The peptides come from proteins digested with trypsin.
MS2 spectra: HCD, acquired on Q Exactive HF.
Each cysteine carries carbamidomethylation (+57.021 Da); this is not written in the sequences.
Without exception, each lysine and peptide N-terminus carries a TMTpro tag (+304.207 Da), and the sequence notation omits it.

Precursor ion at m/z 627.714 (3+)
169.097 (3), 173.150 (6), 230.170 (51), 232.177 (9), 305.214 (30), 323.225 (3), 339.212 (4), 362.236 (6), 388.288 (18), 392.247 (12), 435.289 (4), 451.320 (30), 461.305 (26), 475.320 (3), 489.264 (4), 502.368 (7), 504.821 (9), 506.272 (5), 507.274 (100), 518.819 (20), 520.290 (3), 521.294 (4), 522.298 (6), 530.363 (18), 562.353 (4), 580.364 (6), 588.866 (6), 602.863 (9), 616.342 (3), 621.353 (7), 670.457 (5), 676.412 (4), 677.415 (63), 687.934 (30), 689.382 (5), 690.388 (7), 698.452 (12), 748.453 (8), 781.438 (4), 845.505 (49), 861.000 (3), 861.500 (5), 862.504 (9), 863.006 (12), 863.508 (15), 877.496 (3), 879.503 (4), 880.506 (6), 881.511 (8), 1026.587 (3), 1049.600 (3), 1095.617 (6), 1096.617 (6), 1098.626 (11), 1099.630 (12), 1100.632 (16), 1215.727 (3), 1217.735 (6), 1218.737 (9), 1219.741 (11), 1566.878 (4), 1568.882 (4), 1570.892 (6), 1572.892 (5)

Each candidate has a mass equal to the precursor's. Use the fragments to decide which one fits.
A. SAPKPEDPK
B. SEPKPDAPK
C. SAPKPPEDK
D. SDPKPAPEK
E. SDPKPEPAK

D - SDPKPAPEK.

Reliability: 99%
Identified fragments: 507.274 = b2, 677.415 = y3, 845.505 = y5, 451.320 = y1, 305.214 = intact tag, 687.934 = y7²⁺, 518.819 = b4²⁺, 530.363 = PK internal, 698.452 = PKPA internal, 392.247 = b1, 602.863 = b6²⁺, 748.453 = y4, 502.368 = PK-CO internal, 580.364 = y2, 339.212 = y3²⁺, 562.353 = y2-H2O, 489.264 = b2-H2O, 169.097 = PA internal